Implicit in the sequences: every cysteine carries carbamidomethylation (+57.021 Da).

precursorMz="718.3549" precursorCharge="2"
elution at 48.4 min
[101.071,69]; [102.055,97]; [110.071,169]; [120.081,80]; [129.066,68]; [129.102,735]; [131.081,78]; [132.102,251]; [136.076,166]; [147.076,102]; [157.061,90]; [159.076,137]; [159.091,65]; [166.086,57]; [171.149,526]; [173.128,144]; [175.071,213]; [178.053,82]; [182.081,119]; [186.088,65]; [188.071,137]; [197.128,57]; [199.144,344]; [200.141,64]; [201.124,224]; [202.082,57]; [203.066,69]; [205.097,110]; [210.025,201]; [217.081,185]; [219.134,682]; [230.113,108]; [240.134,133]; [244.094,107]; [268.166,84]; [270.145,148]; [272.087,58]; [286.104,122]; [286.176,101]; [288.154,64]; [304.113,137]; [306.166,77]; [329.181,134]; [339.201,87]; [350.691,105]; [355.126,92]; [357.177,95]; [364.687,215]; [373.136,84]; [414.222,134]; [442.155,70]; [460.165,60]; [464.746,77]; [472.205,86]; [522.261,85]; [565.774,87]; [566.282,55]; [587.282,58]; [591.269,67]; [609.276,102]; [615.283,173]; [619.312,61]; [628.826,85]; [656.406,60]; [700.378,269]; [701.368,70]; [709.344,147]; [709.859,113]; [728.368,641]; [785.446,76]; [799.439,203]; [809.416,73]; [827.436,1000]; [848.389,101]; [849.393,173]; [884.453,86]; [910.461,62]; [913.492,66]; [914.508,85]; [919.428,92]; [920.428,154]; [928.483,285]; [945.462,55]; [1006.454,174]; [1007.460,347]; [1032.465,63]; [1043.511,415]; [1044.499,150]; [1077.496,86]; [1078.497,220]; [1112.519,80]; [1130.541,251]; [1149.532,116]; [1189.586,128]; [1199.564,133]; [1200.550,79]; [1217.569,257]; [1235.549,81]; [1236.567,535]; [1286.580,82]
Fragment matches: 132.102: y1 +L, 219.134: y2 +S, 306.166: y3 +S, 609.276: y6 +TDS, 615.283: b5, 728.368: b6 +I, 364.687: b6++, 827.436: b7 +V, 414.222: b7++, 928.483: b8 +T, 464.746: b8++, 1043.511: b9 +D, 522.261: b9++, 1130.541: b10 +S, 565.774: b10++, 1217.569: b11 +S, 201.124: y2-H2O, 288.154: y3-H2O, 1199.564: b11-H2O, 1200.550: b11-NH3, 102.055: a1, 700.378: a6, 799.439: a7, 1189.586: a11, 709.344: precursor-H2O++, 286.104: int TDS-H2O, 304.113: int TDS, 101.071: immonium Q
Suggested sequence: ERSQNIVTDSSSL - 0.99
PTMs: none; Formula: C57H98N18O25; Calculated monoisotopic mass: 1434.6951 Da; Error: +0.1 ppm; Share of listed intensity explained: 41%; Bonds covered: 8 of 12; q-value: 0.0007; Taxon: Homo sapiens; Neutral mass: 1434.695 Da

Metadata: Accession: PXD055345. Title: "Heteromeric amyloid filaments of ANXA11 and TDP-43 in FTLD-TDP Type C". Species: Homo sapiens. Conditions of this sample: material: prefrontal cortex, sarkosyl-insoluble filament extract; clinical group: FTLD-TDP type C; extract: sarkosyl-insoluble, chymotrypsin digest; fraction: 1. Enzyme: chymotrypsin. Acquired on Q Exactive Plus with HCD.